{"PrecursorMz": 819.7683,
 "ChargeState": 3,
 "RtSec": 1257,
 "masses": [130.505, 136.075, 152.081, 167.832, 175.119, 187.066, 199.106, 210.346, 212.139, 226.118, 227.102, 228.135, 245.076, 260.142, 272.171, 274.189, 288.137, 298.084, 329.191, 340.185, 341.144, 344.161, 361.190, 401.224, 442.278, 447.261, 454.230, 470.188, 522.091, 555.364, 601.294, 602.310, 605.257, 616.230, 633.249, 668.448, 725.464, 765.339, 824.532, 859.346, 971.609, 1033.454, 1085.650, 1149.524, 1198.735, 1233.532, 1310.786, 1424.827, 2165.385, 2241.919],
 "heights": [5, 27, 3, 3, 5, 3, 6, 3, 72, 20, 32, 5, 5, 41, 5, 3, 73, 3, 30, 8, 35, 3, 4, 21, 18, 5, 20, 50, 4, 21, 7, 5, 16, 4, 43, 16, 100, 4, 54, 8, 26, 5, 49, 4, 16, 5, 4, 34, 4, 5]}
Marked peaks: Y immonium 136.075, y1 175.119, int PE-CO 199.106, int PQ 226.118, int PE 227.102, int IN 228.135, int DE 245.076, a2 260.142, y2 272.171, b2 288.137, y3 329.191, int PEI 340.185, int PQD 341.144, int NFV 361.190, b3 401.224, y4 442.278, int IPQD 454.230, int PQDE 470.188, y5 555.364, int PEINF 601.294, int PQDEY 633.249, y6 668.448, y7 725.464, y8 824.532, y9 971.609, b8 1033.454, y10 1085.650, y11 1198.735, y13 1424.827
Sequence: [+57.0215]-VMIPQDEYPEINFVGLLIGPR - weak, 60%; else VM[+57.0215]IPQDEYPEINFVGLLIGPR - very weak, 10%; else other - very weak, 30%
Same sequence; the site is what is uncertain.

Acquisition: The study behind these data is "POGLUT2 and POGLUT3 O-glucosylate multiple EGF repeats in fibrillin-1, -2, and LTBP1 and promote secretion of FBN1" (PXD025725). Sampled organism(s): Homo sapiens. Conditions of this sample: strain: HEK293T; material: recombinant protein purified from conditioned medium; genotype: wild type; protein: FBN1 N-terminal fragment. Proteins were subjected to digestion with trypsin. The measurements used Q Exactive as the mass spectrometer and HCD for fragmentation.